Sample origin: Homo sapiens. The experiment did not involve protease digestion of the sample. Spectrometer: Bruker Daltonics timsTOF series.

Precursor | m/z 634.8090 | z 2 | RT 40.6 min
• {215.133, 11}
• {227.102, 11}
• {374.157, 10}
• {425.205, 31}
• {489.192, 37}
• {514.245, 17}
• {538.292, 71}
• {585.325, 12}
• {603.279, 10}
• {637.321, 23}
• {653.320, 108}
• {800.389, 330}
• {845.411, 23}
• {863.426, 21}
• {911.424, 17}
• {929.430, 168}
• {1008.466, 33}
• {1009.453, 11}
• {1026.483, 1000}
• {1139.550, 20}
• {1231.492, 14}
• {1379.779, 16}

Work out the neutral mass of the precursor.
1267.603 Da, which is the difference m/z − 1.00728 multiplied by 2.

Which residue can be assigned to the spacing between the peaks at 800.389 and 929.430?
The spacing of 129.041 matches glutamate (E), whose residue mass is 129.043.

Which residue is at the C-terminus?
Residue: tyrosine (Y).

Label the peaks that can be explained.
y3 (425.205), y4 (538.292), y5 (653.320), y6 (800.389), y7 (929.430), y8 (1026.483), y9 (1139.550), y7-H2O (911.424), y8-H2O (1008.466), y8-NH3 (1009.453), a2 (215.133), int. PE (227.102), int. PEFD (489.192)

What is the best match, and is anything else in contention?
#1 EIPEFDLSRY 99%

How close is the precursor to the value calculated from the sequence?
The calculated m/z equals 634.8115; accordingly, the error equals -4.0 ppm.

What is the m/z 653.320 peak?
At m/z 653.320: y5, corresponding to the last 5 residues (DLSRY), charge 1+.

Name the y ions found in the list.
y3, y4, y5, y6, y7, y8 and y9.